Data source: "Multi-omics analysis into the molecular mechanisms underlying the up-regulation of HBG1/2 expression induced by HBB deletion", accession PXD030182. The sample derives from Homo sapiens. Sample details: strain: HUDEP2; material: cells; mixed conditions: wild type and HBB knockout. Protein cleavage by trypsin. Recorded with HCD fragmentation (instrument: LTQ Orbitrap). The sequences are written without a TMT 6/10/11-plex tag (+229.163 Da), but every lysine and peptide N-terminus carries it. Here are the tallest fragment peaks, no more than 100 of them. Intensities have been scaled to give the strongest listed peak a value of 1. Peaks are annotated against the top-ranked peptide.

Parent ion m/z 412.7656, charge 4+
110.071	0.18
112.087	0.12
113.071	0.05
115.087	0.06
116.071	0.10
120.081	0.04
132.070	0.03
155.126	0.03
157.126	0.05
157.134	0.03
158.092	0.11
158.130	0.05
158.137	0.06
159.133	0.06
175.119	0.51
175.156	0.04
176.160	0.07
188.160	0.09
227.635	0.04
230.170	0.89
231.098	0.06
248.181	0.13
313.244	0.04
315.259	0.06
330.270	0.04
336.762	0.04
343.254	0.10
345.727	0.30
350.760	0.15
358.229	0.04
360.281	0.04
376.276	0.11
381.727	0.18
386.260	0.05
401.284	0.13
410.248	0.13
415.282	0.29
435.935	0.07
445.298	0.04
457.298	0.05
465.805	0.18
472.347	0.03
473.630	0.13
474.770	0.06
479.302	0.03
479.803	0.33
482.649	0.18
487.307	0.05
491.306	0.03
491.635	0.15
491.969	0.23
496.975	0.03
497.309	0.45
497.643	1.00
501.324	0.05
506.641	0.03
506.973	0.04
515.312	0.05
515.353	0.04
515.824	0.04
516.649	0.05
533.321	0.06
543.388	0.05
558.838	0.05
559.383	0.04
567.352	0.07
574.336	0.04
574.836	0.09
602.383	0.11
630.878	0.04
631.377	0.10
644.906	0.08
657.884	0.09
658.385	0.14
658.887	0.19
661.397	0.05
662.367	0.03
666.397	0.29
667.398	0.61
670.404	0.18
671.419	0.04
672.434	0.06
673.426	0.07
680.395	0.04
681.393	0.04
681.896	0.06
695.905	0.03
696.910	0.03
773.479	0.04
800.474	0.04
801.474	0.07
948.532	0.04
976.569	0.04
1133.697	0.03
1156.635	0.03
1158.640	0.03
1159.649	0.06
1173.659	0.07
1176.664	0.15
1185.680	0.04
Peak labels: {"y1 +R": 175.119, "y4²⁺ +ASK": 345.727, "y5²⁺ +E": 410.248, "y6 +E": 948.532, "y6²⁺": 474.770, "y7³⁺ +K": 435.935, "b1 +L": 343.254, "b2²⁺ +K": 350.760, "b3²⁺ +E": 415.282, "b4²⁺ +E": 479.803, "b6²⁺ +AS": 558.838, "y1-NH3": 158.092, "y2-NH3": 515.353, "y3-NH3": 602.383, "y4-H2O": 672.434, "y4-NH3": 673.426, "y5-H2O": 801.474, "a1": 315.259, "imm(R-NH3)": 112.087, "whole tag": 230.170}
Top candidate: LKEEASKR
Match probability: 99%
Chemical formula: C64[13C]12H133N16[15N]3O20 | Backbone bonds with an ion: 6 of 7 | Protein: Structural maintenance of chromosomes protein 1A (SMC1A, Q14683) | Location: 378-385 | Organism: Homo sapiens